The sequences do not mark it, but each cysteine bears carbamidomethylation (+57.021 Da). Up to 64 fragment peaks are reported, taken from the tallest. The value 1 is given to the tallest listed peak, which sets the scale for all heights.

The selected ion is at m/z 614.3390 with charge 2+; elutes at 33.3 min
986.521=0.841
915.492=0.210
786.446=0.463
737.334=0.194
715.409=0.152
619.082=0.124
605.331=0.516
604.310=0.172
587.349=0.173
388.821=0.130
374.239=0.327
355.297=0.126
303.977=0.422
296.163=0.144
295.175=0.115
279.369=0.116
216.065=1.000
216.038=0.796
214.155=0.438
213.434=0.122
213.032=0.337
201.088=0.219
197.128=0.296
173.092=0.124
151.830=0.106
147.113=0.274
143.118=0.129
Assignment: QIAEAQNVGGIK
Match probability: 99%
Not ruled out: none
Mass error: +1.3 ppm | Bond coverage: 7 of 11 | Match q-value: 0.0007 | Organism: Danio rerio
Matched peaks: {"147.113": "y1", "374.239": "y4", "587.349": "y6", "715.409": "y7", "786.446": "y8", "915.492": "y9", "986.521": "y10", "295.175": "b3-18", "296.163": "b3-17", "214.155": "a2", "605.331": "prec-18^2+", "173.092": "AE-28 internal", "201.088": "AE internal"}

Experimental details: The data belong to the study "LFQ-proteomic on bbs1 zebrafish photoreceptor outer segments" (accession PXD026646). The sample was taken from Danio rerio. The digestion used trypsin. Instrument: Q Exactive HF (fragmentation by HCD).